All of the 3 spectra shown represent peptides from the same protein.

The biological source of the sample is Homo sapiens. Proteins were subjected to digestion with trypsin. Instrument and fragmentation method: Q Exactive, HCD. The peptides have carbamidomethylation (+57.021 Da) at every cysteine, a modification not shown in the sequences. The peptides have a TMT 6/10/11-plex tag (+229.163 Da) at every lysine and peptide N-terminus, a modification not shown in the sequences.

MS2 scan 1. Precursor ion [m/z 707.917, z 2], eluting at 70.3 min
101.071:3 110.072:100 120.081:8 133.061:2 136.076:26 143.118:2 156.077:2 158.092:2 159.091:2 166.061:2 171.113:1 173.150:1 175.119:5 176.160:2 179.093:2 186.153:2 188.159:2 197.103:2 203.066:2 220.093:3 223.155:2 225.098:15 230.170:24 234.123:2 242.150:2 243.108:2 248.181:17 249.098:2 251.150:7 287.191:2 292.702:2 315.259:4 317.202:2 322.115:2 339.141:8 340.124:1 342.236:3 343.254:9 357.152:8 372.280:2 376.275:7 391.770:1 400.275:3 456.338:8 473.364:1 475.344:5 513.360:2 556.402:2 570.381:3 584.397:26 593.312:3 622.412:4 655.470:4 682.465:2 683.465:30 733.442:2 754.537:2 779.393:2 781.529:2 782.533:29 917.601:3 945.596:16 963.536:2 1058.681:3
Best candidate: LLQVVYLHSN
Certainty: 99%
Competing matches: none
Assigned peaks: imm Q 101.071; imm H 110.072; y1 133.061; imm Y 136.076; int(HS-CO) 197.103; y2-NH3 203.066; y2 220.093; int(LH-CO) 223.155; int(HS) 225.098; tag ion 230.170; int(LQ) 242.150; int(LH) 251.150; a1 315.259; y3-H2O 339.141; y3-NH3 340.124; b1 343.254; y3 357.152; b2 456.338; a3 556.402; b3 584.397; a4 655.470; b4 683.465; a5 754.537; b5 782.533; a6 917.601; b6 945.596; b7 1058.681

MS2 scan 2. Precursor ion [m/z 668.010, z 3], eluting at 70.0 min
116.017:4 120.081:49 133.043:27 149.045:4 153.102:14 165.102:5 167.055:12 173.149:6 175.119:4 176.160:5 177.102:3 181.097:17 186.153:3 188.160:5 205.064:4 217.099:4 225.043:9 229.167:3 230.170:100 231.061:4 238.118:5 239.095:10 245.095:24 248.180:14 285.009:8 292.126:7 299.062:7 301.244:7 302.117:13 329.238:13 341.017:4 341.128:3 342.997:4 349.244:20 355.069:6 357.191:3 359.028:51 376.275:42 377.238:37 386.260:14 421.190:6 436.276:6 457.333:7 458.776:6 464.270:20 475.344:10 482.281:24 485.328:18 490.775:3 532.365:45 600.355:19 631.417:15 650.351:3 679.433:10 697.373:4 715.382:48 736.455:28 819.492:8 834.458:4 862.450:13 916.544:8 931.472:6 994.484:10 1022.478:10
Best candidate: VGVN(deam)DFCPM(ox)GFGVK
Certainty: 85%
Competing matches: VGVN(deam)DFCP(ox)MGFGVK, probability 10%
Assigned peaks, taking the likeliest candidate: imm F 120.081; imm C(cam) 133.043; tag ion 230.170; a1 301.244; int(PM(ox)G) 302.117; b1 329.238; y1 376.275; b2 386.260; a3 457.333; y7-CH4SO 2+ 458.776; y2 475.344; b3 485.328; y7 2+ 490.775; y3 532.365; b4 600.355; y4 679.433; b5-H2O 697.373; b5 715.382; y5 736.455; y6-CH4SO 819.492; a6 834.458; b6 862.450; y7-CH4SO 916.544; a7 994.484; b7 1022.478

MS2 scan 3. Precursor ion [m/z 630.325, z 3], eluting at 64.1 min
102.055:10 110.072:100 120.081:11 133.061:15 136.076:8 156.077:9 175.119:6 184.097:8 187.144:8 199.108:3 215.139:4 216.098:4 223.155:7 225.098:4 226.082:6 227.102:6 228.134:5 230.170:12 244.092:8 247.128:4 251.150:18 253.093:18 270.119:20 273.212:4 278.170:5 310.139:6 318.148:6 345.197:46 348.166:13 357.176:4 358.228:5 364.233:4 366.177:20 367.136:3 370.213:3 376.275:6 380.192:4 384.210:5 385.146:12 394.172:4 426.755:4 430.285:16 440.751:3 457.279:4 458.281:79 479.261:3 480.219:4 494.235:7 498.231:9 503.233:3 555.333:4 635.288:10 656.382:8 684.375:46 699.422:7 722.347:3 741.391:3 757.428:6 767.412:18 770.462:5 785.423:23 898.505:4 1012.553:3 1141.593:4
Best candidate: DLPETLNELHLDHN
Certainty: 99%
Competing matches: none
Assigned peaks: imm E 102.055; imm H 110.072; y1 133.061; int(TL-CO) 187.144; int(PE-CO) 199.108; int(TL) 215.139; int(NE-CO) 216.098; int(LH-CO) 223.155; int(NE-H2O) 226.082; int(PE) 227.102; int(LN) 228.134; tag ion 230.170; int(NE) 244.092; int(LH) 251.150; y2-NH3 253.093; y2 270.119; y5 2+ 318.148; b1 345.197; int(LNE) 357.176; int(LHL) 364.233; y6-NH3 2+ 366.177; y3-H2O 367.136; int(ELH) 380.192; y3 385.146; a2 430.285; b2 458.281; int(LHLD) 479.261; y4-H2O 480.219; int(NELH) 494.235; y4 498.231; int(HLDH) 503.233; b3 555.333; y5 635.288; a4 656.382; b4 684.375; a5 757.428; b5-H2O 767.412; b5 785.423; b6 898.505; b7 1012.553; b8 1141.593

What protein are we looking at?
Biglycan (BGN, P21810).

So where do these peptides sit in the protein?
DLPETLNELHLDHN (226-239), LLQVVYLHSN (301-310), VGVNDFCPMGFGVK (315-328).

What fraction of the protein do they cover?
Together they cover 38 out of 368 residues (10%).